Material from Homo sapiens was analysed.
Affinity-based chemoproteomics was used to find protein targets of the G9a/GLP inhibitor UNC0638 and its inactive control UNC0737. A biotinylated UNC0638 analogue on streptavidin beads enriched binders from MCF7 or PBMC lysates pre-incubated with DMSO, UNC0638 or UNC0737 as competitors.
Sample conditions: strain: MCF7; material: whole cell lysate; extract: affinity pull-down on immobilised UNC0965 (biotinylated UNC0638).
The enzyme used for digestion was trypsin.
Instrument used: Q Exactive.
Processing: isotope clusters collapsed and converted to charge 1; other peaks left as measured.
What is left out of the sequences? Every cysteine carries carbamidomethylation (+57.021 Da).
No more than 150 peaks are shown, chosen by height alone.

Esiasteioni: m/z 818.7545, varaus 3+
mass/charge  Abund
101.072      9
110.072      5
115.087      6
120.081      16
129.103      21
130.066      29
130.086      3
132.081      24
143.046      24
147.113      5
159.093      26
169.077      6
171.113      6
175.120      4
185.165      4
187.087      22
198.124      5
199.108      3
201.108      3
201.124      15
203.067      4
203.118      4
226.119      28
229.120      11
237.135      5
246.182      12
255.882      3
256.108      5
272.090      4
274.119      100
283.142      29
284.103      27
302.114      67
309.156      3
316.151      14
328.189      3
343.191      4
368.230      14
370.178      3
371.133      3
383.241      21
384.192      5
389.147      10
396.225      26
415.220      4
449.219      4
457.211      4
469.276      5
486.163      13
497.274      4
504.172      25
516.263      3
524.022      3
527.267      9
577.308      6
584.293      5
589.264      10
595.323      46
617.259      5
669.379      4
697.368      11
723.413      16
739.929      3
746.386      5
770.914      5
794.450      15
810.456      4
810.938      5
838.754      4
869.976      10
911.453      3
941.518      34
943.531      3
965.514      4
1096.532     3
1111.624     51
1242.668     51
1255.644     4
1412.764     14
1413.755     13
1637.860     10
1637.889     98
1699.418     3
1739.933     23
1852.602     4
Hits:
  DWSDLVTPQGIMGIFAKPDHVK (confidence 0.99)
Theoretical neutral mass: 2453.2413 Da; Share of listed intensity explained: 76%; Observed mass: 2453.242 Da
Labelled peaks: 101.072: immonium Q; 110.072: immonium H; 120.081: immonium F; 129.103: y1-H2O; 130.086: y1-NH3; 147.113: y1; 159.093: immonium W; 171.113: GI internal; 198.124: PQ-CO internal; 199.108: TP internal; 201.124: VT internal; 203.067: SD internal; 226.119: PQ internal; 229.120: DL internal; 237.135: HV internal; 246.182: y2; 274.119: a2; 283.142: PQG internal; 284.103: b2-H2O; 302.114: b2; 316.151: SDL internal; 328.189: DLV internal; 371.133: b3-H2O; 383.241: y3; 389.147: b3; 396.225: PQGI internal; 415.220: SDLV internal; 449.219: MGIF internal; 486.163: b4-H2O; 504.172: b4; 527.267: PQGIM internal; 577.308: y5-H2O; 589.264: a5; 595.323: y5; 617.259: b5; 669.379: y12-H2O++; 723.413: y6; 770.914: y14++; 794.450: y7; 810.456: y15-H2O++; 810.938: y15-NH3++; 869.976: y16++; 941.518: y8; 1096.532: b20-NH3++; 1111.624: y10; 1242.668: y11; 1412.764: y13; 1637.889: y15